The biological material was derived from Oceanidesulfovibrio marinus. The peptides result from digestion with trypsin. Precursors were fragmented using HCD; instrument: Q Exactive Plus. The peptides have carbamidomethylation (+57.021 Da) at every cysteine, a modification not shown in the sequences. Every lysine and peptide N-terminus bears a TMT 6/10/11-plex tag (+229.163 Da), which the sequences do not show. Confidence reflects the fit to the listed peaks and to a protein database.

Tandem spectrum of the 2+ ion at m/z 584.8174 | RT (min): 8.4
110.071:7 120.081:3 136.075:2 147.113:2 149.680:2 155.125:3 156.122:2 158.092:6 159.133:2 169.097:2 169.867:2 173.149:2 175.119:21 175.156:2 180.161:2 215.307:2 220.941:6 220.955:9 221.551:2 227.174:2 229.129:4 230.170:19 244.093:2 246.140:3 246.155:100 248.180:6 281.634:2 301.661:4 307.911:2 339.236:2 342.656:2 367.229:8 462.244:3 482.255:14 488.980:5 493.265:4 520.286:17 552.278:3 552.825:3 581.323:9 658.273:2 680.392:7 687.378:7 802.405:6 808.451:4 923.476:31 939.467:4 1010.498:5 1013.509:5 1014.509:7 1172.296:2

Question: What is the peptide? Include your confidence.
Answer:
1. HDVVQDAR: very strong

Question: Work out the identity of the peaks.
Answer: 110.071 H immonium | 158.092 y(1)-NH3 | 175.119 y(1) | 229.129 y(2)-NH3 | 230.170 whole tag | 244.093 internal QD | 246.155 y(2) | 339.236 a(1) | 367.229 b(1) | 462.244 b(6)(2+) | 482.255 b(2) | 581.323 b(3) | 680.392 b(4) | 687.378 y(6) | 802.405 y(7) | 808.451 b(5) | 923.476 b(6)

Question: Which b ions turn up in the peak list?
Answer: b1, b2, b3, b4, b5 and b6.

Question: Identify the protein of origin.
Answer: Type I-E CRISPR-associated protein Cas6/Cse3/CasE (cas6e, A0ABX6NEJ7), residues 103 to 110.

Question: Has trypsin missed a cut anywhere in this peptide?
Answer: Missed cleavages: none.